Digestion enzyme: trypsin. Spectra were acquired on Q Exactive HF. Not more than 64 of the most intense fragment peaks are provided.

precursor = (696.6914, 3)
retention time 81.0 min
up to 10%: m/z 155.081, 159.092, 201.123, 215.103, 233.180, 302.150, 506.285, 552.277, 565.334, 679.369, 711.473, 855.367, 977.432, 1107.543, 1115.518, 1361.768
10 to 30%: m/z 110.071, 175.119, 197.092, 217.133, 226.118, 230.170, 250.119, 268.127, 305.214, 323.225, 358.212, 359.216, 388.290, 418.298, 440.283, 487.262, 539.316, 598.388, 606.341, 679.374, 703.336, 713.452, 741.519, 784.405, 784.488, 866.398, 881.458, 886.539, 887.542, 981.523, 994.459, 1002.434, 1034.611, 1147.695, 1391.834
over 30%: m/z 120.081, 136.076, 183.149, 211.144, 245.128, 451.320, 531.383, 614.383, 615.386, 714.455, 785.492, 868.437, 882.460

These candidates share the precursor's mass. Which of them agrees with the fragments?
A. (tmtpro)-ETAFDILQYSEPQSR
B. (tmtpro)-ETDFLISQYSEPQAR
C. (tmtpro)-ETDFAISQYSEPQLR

(tmtpro)-ETAFDILQYSEPQSR (A).

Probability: 99%
Peaks accounted for: y1 = 175.119, y4 = 487.262, y6 = 703.336, y7 = 866.398, y8 = 994.459, y9 = 1107.543, y14+++ = 552.277, b3 = 606.341, b5 = 868.437, b6 = 981.523, y8-NH3 = 977.432, imm F = 120.081, imm Y = 136.076, intact tag = 305.214